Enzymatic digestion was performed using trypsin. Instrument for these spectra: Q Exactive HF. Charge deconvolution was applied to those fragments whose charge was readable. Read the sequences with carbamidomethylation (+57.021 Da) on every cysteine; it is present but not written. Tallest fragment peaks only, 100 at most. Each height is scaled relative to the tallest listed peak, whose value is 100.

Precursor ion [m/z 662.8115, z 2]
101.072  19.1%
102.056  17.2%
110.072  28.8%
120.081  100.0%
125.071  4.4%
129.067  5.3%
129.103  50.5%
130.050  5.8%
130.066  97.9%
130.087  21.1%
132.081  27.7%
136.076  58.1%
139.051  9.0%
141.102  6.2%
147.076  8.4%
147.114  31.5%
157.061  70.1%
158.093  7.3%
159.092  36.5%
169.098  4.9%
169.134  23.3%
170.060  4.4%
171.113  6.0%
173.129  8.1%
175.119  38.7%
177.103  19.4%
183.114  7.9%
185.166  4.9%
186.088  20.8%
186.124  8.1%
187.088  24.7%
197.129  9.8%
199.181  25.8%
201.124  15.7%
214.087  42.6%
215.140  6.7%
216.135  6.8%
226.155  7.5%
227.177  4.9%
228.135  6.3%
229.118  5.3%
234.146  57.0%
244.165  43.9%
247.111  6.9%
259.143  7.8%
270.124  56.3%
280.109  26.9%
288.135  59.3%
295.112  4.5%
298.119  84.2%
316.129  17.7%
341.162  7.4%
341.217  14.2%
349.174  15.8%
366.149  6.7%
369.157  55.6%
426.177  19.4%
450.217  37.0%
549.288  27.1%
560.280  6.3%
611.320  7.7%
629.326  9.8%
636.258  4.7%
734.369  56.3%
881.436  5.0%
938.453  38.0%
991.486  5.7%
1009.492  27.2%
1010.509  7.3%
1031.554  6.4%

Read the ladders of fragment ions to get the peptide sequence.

At charge 2+, a precursor m/z of 662.8115 gives a neutral mass of 1323.608 Da.

The y ladder begins at 19.018 (water plus a proton) and is read from the C-terminus:
y1 147.114: +128.096 = K
y2 234.146: +87.032 = S
y3 349.174: +115.028 = D
y4 450.217: +101.043 = T
y5 549.288: +99.071 = V
y7 734.369: +185.081 = possibly A + N, or G + Q (order not shown)
y8 881.436: +147.067 = F
y9 938.453: +57.017 = G
y10 1009.492: +71.039 = A
Remainder from the last y ion to MH+: 315.12 = possibly E + W (order not shown)

These singly charged ions give only part of the sequence: (315.12 Da)AGF(185.081 Da)VTDSK.

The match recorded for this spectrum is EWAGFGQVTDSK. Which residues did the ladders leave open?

EW weighs 315.122, for the gap of 315.12.
GQ weighs 185.080, for the gap of 185.081.
The whole peptide comes to 1323.610 Da, against 1323.608 measured.

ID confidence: very strong, 99%
Labelled peaks:
  147.114 y1
  234.146 y2
  349.174 y3
  450.217 y4
  549.288 y5
  734.369 y7
  881.436 y8
  938.453 y9
  1009.492 y10
  316.129 b2
  129.103 y1-H2O
  130.087 y1-NH3
  216.135 y2-H2O
  991.486 y10-H2O
  298.119 b2-H2O
  369.157 b3-H2O
  426.177 b4-H2O
  102.056 a1
  288.135 a2
  129.067 AG internal
  158.093 GQ-CO internal
  173.129 VT-CO internal
  183.114 VT-H2O internal
  186.088 GQ internal
  201.124 VT internal
  228.135 QV internal
  101.072 Imm-Q
  120.081 Imm-F
  159.092 Imm-W